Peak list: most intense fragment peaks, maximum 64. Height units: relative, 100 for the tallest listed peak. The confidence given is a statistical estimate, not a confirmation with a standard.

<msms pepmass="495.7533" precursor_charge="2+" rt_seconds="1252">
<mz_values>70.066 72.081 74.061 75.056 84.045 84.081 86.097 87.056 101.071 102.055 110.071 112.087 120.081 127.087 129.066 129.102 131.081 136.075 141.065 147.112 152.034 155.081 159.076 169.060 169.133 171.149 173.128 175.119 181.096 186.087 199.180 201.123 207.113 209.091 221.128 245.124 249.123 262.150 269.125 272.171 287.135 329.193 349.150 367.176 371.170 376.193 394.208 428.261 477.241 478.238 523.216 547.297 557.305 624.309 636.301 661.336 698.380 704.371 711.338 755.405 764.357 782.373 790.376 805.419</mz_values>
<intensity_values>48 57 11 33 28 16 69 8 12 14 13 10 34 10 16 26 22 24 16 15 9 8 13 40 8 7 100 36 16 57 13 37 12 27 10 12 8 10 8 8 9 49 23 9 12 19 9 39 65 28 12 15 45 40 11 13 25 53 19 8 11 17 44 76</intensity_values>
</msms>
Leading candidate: GQTFEVGPR
Estimated confidence: very strong
Mods: none
Elemental formula: C43H67N13O14
Calculated mass: 989.4930 Da
Error: -1.0 ppm
Matched intensity: 41%
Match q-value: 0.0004
Protein match: Mitogen-activated protein kinase 1 (NEZAVI_LOCUS9279, A0A9P0HDY2)
Species: Nezara viridula
Neutral mass: 989.492 Da
Stretches of unproven order: G1-Q2
Peak assignments: 70.066 = imm. P | 72.081 = imm. V | 74.061 = imm. T | 84.045 = imm. E-H2O | 101.071 = imm. Q | 102.055 = imm. E | 112.087 = imm. R-NH3 | 120.081 = imm. F | 169.060 = b2-NH3 | 175.119 = y1 | 186.087 = b2 | 269.125 = b3-H2O | 272.171 = y2 | 287.135 = b3 | 329.193 = y3 | 394.208 = y7-H2O²⁺ | 428.261 = y4 | 557.305 = y5 | 704.371 = y6 | 805.419 = y7

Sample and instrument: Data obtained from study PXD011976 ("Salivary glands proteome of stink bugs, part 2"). In terms of species, the sample is from Nezara viridula. Conditions of this sample: material: salivary glands; sex and stage: mature female; extract: soluble protein extract, trypsin digest. The sample was digested using trypsin. Note that the instrument was Q Exactive Plus.